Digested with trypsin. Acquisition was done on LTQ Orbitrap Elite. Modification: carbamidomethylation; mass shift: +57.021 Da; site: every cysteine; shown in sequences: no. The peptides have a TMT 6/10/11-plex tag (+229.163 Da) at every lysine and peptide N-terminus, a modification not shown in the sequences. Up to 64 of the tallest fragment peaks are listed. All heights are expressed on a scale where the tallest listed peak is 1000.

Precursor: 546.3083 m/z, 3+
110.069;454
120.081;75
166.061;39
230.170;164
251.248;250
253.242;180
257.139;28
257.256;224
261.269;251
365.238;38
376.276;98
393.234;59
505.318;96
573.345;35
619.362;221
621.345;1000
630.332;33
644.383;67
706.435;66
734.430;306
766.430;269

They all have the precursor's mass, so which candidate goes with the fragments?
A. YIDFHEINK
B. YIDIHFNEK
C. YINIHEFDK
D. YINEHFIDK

B, sequence YIDIHFNEK. Totals of matched b and y ions: 3 for A, 7 for B, 2 for C and 2 for D.

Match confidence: 99%
Peaks accounted for:
| m/z | ion |
|---|---|
| 110.069 | Imm-H |
| 120.081 | Imm-F |
| 230.170 | cleaved tag |
| 365.238 | a1 |
| 376.276 | y1 |
| 393.234 | b1 |
| 505.318 | y2 |
| 619.362 | y3 |
| 621.345 | b3 |
| 706.435 | a4 |
| 734.430 | b4 |
| 766.430 | y4 |